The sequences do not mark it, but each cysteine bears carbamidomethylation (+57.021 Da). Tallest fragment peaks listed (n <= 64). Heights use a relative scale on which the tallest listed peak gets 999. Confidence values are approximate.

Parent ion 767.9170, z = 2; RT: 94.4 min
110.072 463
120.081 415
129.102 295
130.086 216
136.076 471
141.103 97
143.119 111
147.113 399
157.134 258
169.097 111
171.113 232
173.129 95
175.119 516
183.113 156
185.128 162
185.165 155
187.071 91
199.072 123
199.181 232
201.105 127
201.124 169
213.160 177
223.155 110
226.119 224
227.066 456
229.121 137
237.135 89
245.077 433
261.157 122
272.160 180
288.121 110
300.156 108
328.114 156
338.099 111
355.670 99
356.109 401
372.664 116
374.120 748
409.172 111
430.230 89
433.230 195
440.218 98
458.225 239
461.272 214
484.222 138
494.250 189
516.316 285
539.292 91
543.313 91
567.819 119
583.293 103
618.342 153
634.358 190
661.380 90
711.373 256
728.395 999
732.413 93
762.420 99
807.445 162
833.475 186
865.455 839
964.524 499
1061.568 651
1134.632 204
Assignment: IGETGLVHPDELVR 99%
Modifications: none; Monoisotopic mass: 1533.8151 Da; Precursor mass error: +2.8 ppm; Explained intensity: 39%; Bonds covered: 10 of 13; Source protein: Low-density lipoprotein receptor-related protein (lrp-1, Q04833); Observed mass: 1533.819 Da; Residues whose order the peaks leave open: P9-D10, E11-V13
Peaks accounted for: 110.072 = immonium H, 143.119 = a2, 171.113 = b2, 175.119 = y1, 272.160 = a3, 288.121 = int(GET), 300.156 = b3, 430.230 = a5, 433.230 = y7^2, 440.218 = b5-H2O, 458.225 = b5, 516.316 = y4, 567.819 = y10^2, 618.342 = y11^2, 711.373 = y13^2, 728.395 = y6, 807.445 = b8, 865.455 = y7, 964.524 = y8, 1134.632 = y10

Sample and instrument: The study's record names Caenorhabditis elegans and Homo sapiens. Digested with trypsin. Spectra were recorded on Q Exactive HF using HCD fragmentation.